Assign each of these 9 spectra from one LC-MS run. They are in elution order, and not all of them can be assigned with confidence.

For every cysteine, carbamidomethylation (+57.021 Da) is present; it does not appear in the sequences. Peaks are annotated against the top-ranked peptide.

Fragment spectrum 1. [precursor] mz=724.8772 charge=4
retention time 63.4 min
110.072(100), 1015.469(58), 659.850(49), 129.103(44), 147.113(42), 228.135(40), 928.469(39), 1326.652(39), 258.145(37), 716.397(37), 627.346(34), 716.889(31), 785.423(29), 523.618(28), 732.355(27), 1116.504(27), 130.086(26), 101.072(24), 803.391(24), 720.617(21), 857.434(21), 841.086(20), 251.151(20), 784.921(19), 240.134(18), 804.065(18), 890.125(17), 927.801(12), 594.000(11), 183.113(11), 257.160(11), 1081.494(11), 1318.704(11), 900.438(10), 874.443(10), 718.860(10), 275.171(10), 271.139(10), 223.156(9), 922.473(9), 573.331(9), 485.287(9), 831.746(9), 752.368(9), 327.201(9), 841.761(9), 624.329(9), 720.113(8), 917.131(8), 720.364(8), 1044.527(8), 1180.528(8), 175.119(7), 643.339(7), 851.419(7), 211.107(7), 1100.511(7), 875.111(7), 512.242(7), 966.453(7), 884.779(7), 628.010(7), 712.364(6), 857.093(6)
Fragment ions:
- y1, 147.113
- y2, 275.171
- y11^2+, 624.329
- y12, 1318.704
- y12^2+, 659.850
- y13^2+, 716.397
- y14^2+, 784.921
- y14^3+, 523.618
- y17^3+, 627.346
- y25^3+, 927.801
- b2, 228.135
- b3, 327.201
- b7, 785.423
- b8, 900.438
- b9, 1015.469
- b10, 1116.504
- b12, 1326.652
- b13^2+, 732.355
- b22^3+, 803.391
- b23^3+, 841.086
- y1-H2O, 129.103
- y1-NH3, 130.086
- y2-H2O, 257.160
- y2-NH3, 258.145
- b2-NH3, 211.107
- b16-NH3^2+, 851.419
- parent-NH3^4+, 720.113
- LH-CO internal, 223.156
- LH internal, 251.151
- Q immonium, 101.072
- H immonium, 110.072
- parent-NH3^4+ 13C, 720.364
- parent-NH3^4+ 13C2, 720.617
Candidates, best first:
- INVMNRGDDTPLHLAASHGHRDIVQK isolated at M+2: very strong, 99%
Bonds covered: 15 of 25
Neutral mass: 2895.480 Da (M+2 peak)

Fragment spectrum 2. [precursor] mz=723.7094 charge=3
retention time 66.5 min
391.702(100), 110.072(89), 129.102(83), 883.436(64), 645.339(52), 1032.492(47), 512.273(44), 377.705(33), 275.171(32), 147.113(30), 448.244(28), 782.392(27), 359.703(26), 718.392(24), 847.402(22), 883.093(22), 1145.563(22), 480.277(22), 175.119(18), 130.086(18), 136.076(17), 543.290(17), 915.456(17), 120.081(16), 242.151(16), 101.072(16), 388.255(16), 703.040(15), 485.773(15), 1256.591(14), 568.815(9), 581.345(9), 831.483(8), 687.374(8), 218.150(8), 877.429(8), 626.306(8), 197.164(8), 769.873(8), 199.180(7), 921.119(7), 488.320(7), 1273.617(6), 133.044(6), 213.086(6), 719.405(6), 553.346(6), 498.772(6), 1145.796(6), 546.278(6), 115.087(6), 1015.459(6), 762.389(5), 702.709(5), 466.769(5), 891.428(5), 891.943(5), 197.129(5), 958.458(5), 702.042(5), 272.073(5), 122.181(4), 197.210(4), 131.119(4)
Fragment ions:
- y1, 147.113
- y2, 218.150
- y3, 275.171
- y4, 388.255
- y7, 687.374
- y8, 847.402
- y10, 1032.492
- y11, 1145.563
- y14^2+, 762.389
- b5, 645.339
- b6, 782.392
- b6^2+, 391.702
- b7^2+, 448.244
- b8^2+, 512.273
- b9^2+, 568.815
- b13^2+, 769.873
- y1-H2O, 129.102
- y1-NH3, 130.086
- y10-NH3, 1015.459
- b7-CH4SO, 831.483
- parent-CH4SO^3+, 702.042
- IQ internal, 242.151
- Q immonium, 101.072
- H immonium, 110.072
- C(cam) immonium, 133.044
Candidates, best first:
- M[Oxidation]REIVHIQIGQCGNQIGAK isolated at M+1: very strong, 99%
Bonds covered: 12 of 18
Neutral mass: 2168.106 Da (M+1 peak)

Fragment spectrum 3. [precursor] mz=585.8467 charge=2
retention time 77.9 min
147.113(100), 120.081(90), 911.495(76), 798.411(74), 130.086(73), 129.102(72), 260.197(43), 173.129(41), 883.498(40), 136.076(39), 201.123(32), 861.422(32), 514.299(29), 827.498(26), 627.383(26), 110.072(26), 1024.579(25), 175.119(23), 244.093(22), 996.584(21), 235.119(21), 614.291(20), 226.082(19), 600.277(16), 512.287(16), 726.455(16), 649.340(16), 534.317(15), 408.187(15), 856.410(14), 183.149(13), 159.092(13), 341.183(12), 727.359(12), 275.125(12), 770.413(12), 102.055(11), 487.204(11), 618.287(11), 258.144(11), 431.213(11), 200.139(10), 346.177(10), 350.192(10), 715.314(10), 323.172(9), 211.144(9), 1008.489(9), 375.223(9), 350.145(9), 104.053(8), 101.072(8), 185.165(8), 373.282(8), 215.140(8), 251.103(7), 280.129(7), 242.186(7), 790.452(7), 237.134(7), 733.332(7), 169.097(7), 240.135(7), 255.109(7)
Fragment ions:
- y1, 147.113
- y2, 260.197
- y3, 373.282
- b5, 614.291
- b7, 798.411
- b8, 911.495
- b9, 1024.579
- y1-H2O, 129.102
- y1-NH3, 130.086
- y2-H2O, 242.186
- a2, 200.139
- a7, 770.413
- a8, 883.498
- a9, 996.584
Candidates, best first:
- NLDRDIALLK: very strong, 99%
Bonds covered: 4 of 9
Neutral mass: 1169.679 Da

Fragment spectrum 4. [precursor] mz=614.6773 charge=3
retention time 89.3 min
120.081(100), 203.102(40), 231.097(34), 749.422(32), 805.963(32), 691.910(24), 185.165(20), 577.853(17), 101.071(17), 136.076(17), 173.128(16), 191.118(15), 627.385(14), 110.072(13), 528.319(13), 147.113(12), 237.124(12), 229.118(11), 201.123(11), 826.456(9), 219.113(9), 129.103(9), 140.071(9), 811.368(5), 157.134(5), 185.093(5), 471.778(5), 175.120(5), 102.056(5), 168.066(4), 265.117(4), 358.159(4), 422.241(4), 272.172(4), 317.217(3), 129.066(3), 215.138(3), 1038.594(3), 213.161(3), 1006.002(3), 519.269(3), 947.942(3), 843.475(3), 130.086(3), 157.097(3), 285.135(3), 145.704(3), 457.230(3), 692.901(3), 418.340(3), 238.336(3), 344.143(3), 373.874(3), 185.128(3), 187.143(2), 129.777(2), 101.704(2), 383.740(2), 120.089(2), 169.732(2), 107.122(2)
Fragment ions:
- y1, 175.120
- y2, 272.172
- y8, 843.475
- y8^2+, 422.241
- y9^2+, 471.778
- y10^2+, 528.319
- y11^2+, 577.853
- y12^2+, 627.385
- y13^2+, 691.910
- y14^2+, 749.422
- y15^2+, 805.963
- b2, 231.097
- y8-NH3, 826.456
- y10-NH3, 1038.594
- a2, 203.102
- DEV internal, 344.143
- EID internal, 358.159
- IDEV internal, 457.230
- E immonium, 102.056
Candidates, best first:
- TEIDEVVLVGGSTRIPR isolated at M+1: very strong, 99%
Bonds covered: 10 of 16
Neutral mass: 1841.010 Da (M+1 peak)

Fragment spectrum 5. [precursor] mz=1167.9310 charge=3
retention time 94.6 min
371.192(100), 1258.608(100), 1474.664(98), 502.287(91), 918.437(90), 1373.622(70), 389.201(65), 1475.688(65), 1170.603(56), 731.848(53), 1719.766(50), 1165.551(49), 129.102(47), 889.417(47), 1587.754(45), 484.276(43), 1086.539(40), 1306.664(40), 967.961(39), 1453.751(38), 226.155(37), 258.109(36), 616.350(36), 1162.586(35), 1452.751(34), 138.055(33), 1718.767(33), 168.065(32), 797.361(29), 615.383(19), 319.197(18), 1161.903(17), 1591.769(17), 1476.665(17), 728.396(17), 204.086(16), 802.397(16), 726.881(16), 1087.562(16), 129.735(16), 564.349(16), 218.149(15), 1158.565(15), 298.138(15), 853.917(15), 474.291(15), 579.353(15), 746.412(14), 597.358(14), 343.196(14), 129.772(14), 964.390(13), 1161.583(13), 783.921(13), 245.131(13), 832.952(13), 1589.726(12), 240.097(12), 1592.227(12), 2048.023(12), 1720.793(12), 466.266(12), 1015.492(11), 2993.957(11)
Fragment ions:
- y2, 218.149
- y3, 319.197
- y9, 889.417
- y12, 1170.603
- y15, 1452.751
- y15^2+, 726.881
- y17^2+, 832.952
- b11, 1165.551
- b14^2+, 731.848
- b15^2+, 797.361
- b16^2+, 853.917
- b17^2+, 918.437
- b18^2+, 967.961
- b19, 2048.023
- y1-H2O, 129.102
- b13-H2O, 1373.622
- b19-H2O^2+, 1015.492
- parent-NH3^3+, 1161.583
- EGA-H2O internal, 240.097
- EGA internal, 258.109
- AEP internal, 298.138
- y15 13C, 1453.751
Candidates, best first:
- ARVHVSEEGAEPEAMLEVLGPKPALPAGTEDTAK isolated at M+2: strong, 90%
Bonds covered: 11 of 33
Neutral mass: 3500.771 Da (M+2 peak)

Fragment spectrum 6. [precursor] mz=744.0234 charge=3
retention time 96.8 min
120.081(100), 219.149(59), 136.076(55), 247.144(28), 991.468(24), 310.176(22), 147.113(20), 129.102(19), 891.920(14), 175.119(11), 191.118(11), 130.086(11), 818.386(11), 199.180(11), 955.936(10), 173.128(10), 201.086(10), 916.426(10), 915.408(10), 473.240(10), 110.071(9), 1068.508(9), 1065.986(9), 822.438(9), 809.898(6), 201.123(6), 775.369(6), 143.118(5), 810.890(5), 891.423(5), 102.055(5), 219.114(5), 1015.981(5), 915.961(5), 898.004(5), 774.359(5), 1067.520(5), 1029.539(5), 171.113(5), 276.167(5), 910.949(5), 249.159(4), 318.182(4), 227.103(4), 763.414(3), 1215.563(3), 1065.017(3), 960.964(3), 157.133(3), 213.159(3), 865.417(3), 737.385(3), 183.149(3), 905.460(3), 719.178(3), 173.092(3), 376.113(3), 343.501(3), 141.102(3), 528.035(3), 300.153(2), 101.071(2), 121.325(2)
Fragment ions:
- y1, 147.113
- y2, 310.176
- y3, 473.240
- y12^2+, 774.359
- y13^2+, 809.898
- y14^2+, 891.423
- y15^2+, 955.936
- y16^2+, 991.468
- y17^2+, 1065.017
- b2, 247.144
- b3, 318.182
- b8, 915.408
- y1-H2O, 129.102
- y1-NH3, 130.086
- a2, 219.149
- AE-CO internal, 173.092
- FA-CO internal, 191.118
- AE internal, 201.086
- FA internal, 219.114
- EP internal, 227.103
- E immonium, 102.055
- F immonium, 120.081
- Y immonium, 136.076
- y14^2+ 13C, 891.920
Candidates, best first:
- VFAEYASFRLEPESEYYK isolated at M+2: very strong, 99%
Bonds covered: 10 of 17
Neutral mass: 2229.048 Da (M+2 peak)

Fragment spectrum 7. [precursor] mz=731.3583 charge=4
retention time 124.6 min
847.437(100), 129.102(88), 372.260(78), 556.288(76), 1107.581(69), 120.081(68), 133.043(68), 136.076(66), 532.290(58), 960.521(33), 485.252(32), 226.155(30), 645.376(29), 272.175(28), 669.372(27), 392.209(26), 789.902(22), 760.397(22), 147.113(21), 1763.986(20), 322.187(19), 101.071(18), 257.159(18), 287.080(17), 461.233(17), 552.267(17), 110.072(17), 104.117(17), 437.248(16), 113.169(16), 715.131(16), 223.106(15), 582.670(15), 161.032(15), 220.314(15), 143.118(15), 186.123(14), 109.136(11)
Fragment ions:
- y1, 147.113
- y3, 372.260
- y4, 532.290
- y5, 645.376
- y6, 760.397
- y7, 847.437
- y8, 960.521
- y9, 1107.581
- b3, 322.187
- b4, 485.252
- b5, 556.288
- b6, 669.372
- b7^2+, 392.209
- y1-H2O, 129.102
- PK internal, 226.155
- Q immonium, 101.071
- H immonium, 110.072
- F immonium, 120.081
- C(cam) immonium, 133.043
- Y immonium, 136.076
Candidates, best first:
- AIHYALNCCGLAGGVEQFISDICPKK isolated at M+1: strong, 95%
Bonds covered: 13 of 25
Neutral mass: 2921.404 Da (M+1 peak)

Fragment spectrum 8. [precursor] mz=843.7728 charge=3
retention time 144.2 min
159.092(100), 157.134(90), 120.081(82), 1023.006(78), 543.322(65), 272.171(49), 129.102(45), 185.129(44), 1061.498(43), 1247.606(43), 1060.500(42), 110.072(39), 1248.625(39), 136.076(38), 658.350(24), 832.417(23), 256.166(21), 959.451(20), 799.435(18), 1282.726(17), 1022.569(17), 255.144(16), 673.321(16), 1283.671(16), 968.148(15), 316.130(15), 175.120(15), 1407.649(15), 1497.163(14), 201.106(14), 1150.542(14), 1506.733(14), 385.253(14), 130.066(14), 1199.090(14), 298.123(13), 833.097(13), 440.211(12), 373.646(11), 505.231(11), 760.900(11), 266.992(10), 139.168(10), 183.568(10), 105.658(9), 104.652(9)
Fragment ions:
- y1, 175.120
- y2, 272.171
- y3, 385.253
- y5, 543.322
- y6, 658.350
- y8, 959.451
- y9, 1060.500
- y12, 1506.733
- y17^2+, 1023.006
- b2, 185.129
- b3, 256.166
- b10, 1022.569
- b12, 1282.726
- y2-NH3, 255.144
- a2, 157.134
- F immonium, 120.081
- W immonium, 159.092
- y9 13C, 1061.498
Candidates, best first:
- AIALDPRDGILFWTDWDASLPR isolated at M+1: very strong, 99%
Bonds covered: 12 of 21
Neutral mass: 2528.297 Da (M+1 peak)

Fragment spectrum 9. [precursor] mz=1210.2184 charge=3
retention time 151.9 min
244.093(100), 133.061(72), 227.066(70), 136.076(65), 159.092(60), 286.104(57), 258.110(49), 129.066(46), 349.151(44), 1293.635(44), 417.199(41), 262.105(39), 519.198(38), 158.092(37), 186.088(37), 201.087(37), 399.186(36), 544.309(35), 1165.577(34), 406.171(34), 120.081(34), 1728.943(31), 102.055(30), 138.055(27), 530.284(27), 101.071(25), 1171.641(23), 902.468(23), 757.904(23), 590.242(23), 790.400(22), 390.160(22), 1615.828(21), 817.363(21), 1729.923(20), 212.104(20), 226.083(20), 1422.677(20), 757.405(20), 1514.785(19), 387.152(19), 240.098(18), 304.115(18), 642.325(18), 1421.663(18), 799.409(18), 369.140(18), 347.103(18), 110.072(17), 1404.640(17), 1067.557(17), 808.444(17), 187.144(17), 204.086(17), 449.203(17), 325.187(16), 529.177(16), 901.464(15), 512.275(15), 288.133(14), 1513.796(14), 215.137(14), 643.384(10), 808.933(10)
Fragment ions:
- y1, 133.061
- y2, 262.105
- y4, 390.160
- y5, 519.198
- y6, 590.242
- b3, 304.115
- b4, 417.199
- b5, 530.284
- b8, 902.468
- b10, 1171.641
- b13, 1513.796
- b13^2+, 757.405
- y2-H2O, 244.093
- b3-H2O, 286.104
- b4-H2O, 399.186
- b5-H2O, 512.275
- b14-NH3^2+, 799.409
- AGE-H2O internal, 240.098
- AGE internal, 258.110
- CDA internal, 347.103
- AGEE internal, 387.152
- Q immonium, 101.071
- E immonium, 102.055
- W immonium, 159.092
- b13^2+ 13C, 757.904
Candidates, best first:
- DSTLIMQLLRDNLTLWTSDSAGEECDAAEGAEN isolated at M+3: moderate, 70%
- DSTLIMQLLRDN[Deamidated]LTLWTSDSAGEECDAAEGAEN isolated at M+2: very weak, 20%
Neutral mass: 3627.633 Da (M+3 peak)

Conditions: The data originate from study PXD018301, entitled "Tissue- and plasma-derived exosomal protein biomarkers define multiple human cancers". Organisms in this study: Homo sapiens and Mus musculus. The study profiles the proteome of exosomes and exomeres from cancer cell lines, tissue explants, plasma and other bodily fluids to find pan-exosome markers and cancer-specific exosomal protein biomarkers. Sample details: material: exosomes from cell culture supernatant; extract: sequential ultracentrifugation, tryptic digest. Enzyme used for proteolysis: trypsin. MS2 fragmentation method: HCD.